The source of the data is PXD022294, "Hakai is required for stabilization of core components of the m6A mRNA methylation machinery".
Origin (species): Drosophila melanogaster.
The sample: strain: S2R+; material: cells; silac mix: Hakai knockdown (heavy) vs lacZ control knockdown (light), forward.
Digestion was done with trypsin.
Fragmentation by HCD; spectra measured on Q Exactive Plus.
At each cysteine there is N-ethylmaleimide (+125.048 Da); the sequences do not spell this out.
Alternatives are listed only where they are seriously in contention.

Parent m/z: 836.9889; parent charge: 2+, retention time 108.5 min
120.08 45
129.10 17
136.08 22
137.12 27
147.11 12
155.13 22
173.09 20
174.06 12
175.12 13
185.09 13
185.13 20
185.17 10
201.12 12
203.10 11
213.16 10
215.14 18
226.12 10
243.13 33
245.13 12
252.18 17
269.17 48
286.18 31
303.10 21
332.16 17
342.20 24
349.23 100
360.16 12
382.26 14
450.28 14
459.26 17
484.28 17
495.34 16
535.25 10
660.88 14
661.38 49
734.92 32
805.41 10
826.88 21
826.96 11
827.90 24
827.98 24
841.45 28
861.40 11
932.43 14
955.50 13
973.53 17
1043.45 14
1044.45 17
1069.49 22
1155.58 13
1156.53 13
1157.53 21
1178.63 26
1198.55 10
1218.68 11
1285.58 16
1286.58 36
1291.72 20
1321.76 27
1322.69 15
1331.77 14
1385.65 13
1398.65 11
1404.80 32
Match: ELVIEAER(+10.01)LDIINK(+8.01)
Confidence: 98%
Elemental formula: C61[13C]12H127N13[15N]6O24; Explained intensity: 25%; Cleavages seen: 7 of 13; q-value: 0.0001; Protein: Eukaryotic translation initiation factor 5 (eIF5, Q9VXK6); Position in protein: 285-298; Neutral mass: 1671.963 Da
Fragment annotation:
137.12  y1-18
155.13  y1
215.14  a2
243.13  b2
269.17  y2
342.20  b3
382.26  y3
495.34  y4
827.98  precursor-18(2+)
1178.63  b10
1218.68  y10
1291.72  b11
1331.77  y11
1404.80  b12